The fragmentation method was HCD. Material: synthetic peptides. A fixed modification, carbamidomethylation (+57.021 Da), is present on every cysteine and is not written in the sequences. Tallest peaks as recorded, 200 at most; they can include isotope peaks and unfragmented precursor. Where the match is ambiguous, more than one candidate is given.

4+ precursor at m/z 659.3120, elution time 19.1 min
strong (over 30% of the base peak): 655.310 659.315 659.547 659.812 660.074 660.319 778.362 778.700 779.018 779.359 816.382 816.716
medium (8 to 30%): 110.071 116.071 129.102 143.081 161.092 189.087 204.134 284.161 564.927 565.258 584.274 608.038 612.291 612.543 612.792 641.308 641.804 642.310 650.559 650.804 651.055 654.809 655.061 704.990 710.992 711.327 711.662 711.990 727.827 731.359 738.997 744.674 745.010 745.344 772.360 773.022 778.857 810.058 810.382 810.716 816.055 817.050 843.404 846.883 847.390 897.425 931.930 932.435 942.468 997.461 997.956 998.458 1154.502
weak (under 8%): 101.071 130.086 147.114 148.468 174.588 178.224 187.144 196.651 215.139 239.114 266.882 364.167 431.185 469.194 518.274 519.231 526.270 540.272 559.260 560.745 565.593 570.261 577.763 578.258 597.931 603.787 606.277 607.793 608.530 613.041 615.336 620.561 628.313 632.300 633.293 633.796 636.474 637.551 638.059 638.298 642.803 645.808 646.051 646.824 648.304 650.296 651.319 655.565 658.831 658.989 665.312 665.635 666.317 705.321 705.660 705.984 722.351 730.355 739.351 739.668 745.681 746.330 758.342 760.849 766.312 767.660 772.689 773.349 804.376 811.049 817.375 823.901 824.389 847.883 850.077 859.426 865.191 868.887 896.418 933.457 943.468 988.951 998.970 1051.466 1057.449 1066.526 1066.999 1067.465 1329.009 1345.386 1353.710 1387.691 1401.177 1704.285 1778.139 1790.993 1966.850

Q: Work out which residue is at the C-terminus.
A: Lysine, K.

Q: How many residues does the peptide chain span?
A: The peptide is 23 residues long.

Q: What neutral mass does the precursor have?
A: A neutral mass of 2633.219 Da follows from (m/z − 1.00728) × 4.

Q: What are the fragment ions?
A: 101.071 -> Imm-Q, 110.071 -> Imm-H, 129.102 -> y1-18, 130.086 -> y1-17, 147.114 -> y1, 161.092 -> a2, 189.087 -> b2, 204.134 -> y2, 284.161 -> b3-18, 364.167 -> y3, 519.231 -> y13(3+), 540.272 -> b10(2+), 564.927 -> y14(3+), 565.258 -> y14(3+) 13C, 565.593 -> y14(3+) 13C2, 577.763 -> y9(2+), 606.277 -> y5, 612.291 -> y21(4+), 612.543 -> y21(4+) 13C, 612.792 -> y21(4+) 13C2, 613.041 -> y21(4+) 13C3, 633.293 -> y10-17(2+), 633.796 -> y10-17(2+) 13C, 637.551 -> y22(4+), 641.804 -> y10(2+), 642.310 -> y10(2+) 13C, 654.809 -> precursor-18(4+), 655.061 -> precursor-17(4+), 655.310 -> precursor-17(4+) 13C, 655.565 -> precursor-17(4+) 13C2, 659.315 -> precursor(4+), 665.312 -> y17(3+), 710.992 -> y18(3+), 711.327 -> y18(3+) 13C, 711.662 -> y18(3+) 13C2, 711.990 -> y18(3+) 13C3, 727.827 -> y12(2+), 744.674 -> y19(3+), 745.010 -> y19(3+) 13C, 745.344 -> y19(3+) 13C2, 745.681 -> y19(3+) 13C3, 766.312 -> y6, 772.360 -> b7, 778.362 -> y13(2+), 778.857 -> y13(2+) 13C, 816.055 -> y21(3+), 843.404 -> b8, 846.883 -> y14(2+), 847.390 -> y14(2+) 13C, 896.418 -> y15(2+), 931.930 -> y16(2+), 932.435 -> y16(2+) 13C, 942.468 -> b9, 943.468 -> b9 13C, 988.951 -> y17-17(2+), 997.461 -> y17(2+), 997.956 -> y17(2+) 13C, 998.458 -> y17(2+) 13C2, 1057.449 -> y8, 1154.502 -> y9

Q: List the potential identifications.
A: {"STLTTHMAVHTGDKPYKCNQCGK": "99%"}